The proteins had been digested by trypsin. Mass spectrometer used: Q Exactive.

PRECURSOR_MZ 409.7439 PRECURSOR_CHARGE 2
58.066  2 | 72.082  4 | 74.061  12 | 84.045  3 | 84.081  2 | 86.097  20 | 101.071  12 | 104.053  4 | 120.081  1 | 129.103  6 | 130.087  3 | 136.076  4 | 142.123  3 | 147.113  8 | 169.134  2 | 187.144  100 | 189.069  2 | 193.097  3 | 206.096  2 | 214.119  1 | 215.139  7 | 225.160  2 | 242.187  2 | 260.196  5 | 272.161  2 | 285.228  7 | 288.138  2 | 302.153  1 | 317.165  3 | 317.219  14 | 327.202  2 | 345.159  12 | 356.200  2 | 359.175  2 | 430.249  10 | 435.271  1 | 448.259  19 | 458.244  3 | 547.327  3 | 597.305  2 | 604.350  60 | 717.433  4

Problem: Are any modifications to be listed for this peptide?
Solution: No modifications to list.

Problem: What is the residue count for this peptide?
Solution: It has 8 residues.

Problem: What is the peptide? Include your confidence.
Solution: TLGVMGLK [near certain]

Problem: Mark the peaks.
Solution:
- imm V, 72.082
- a(1), 74.061
- imm K-NH3, 84.081
- imm L/I, 86.097
- imm M, 104.053
- y(1)-H2O, 129.103
- y(1)-NH3, 130.087
- y(1), 147.113
- a(2), 187.144
- int(MG), 189.069
- b(2), 215.139
- y(2)-H2O, 242.187
- y(2), 260.196
- b(3), 272.161
- int(GVM), 288.138
- int(MGL), 302.153
- y(3), 317.219
- int(GVMG), 345.159
- y(4)-H2O, 430.249
- y(4), 448.259
- y(5), 547.327
- y(6), 604.350
- y(7), 717.433

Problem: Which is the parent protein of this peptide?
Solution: Small ribosomal subunit protein uS11 (rpsK, A0A0B7H1Z9, Treponema phagedenis), residues 96 to 103 (shared; other genes: 1).